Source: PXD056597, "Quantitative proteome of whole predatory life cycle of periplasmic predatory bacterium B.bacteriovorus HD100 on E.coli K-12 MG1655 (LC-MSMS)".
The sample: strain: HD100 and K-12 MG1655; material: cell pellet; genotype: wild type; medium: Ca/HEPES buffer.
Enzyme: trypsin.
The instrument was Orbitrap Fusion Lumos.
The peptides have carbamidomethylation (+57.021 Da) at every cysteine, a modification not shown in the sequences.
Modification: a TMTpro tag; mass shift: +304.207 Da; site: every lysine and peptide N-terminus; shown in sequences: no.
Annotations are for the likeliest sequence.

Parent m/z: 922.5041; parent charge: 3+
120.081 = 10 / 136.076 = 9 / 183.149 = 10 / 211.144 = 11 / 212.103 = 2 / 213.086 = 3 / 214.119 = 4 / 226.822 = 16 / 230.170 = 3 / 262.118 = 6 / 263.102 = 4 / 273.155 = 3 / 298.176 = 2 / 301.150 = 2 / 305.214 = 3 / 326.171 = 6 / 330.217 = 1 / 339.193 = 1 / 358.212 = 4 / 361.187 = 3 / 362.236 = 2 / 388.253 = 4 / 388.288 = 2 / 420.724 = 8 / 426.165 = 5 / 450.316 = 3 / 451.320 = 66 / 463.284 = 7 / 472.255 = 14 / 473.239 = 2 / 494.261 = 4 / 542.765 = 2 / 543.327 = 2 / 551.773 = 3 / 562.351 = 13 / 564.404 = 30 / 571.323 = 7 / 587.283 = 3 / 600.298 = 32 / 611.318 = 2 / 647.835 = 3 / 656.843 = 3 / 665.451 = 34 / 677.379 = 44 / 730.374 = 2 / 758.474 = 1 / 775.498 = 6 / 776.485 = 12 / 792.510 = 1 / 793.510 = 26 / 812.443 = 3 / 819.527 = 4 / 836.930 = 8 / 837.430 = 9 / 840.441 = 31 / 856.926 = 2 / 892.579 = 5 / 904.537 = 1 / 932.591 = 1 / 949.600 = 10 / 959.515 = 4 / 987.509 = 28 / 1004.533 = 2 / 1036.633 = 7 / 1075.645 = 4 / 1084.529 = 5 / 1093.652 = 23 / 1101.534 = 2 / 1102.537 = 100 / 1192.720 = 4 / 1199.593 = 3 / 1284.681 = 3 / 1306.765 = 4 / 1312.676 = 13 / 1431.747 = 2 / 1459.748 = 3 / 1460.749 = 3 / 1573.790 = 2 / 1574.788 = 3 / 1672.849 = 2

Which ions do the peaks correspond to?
[(451.32, "y1"), (564.40, "y2"), (665.45, "y3"), (793.51, "y4"), (892.58, "y5"), (949.60, "y6"), (1036.63, "y7"), (1093.65, "y8"), (1192.72, "y9"), (1306.77, "y10"), (362.24, "b1"), (463.28, "b2"), (562.35, "b3"), (677.38, "b4"), (840.44, "b5"), (987.51, "b6"), (1102.54, "b7"), (1199.59, "b8"), (1312.68, "b9"), (1459.75, "b10"), (1573.79, "b11"), (1672.85, "b12"), (775.50, "y4-H2O"), (776.49, "y4-NH3"), (388.25, "y4-H2O^2"), (1075.65, "y8-H2O"), (1084.53, "b7-H2O"), (812.44, "a5"), (959.52, "a6"), (1284.68, "a9"), (1431.75, "a10"), (183.15, "int PL-CO"), (211.14, "int PL"), (213.09, "int DP"), (214.12, "int NV"), (262.12, "int FN"), (263.10, "int FD"), (301.15, "int VGSG"), (326.17, "int DPL"), (358.21, "int PLF"), (361.19, "int FNV"), (426.17, "int DYF"), (472.26, "int PLFN"), (473.24, "int FDPL"), (571.32, "int PLFNV"), (120.08, "imm. F"), (136.08, "imm. Y"), (305.21, "intact tag"), (1460.75, "b10 iso1"), (1574.79, "b11 iso1")]

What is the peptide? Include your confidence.
GTVDYFDPLFNVGSGVQTIK
Estimated confidence: near certain

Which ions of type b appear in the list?
b1, b2, b3, b4, b5, b6, b7, b8, b9, b10, b11 and b12.

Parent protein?
peptidylprolyl isomerase (ppiC, Q6MRQ6), residues 230 to 249.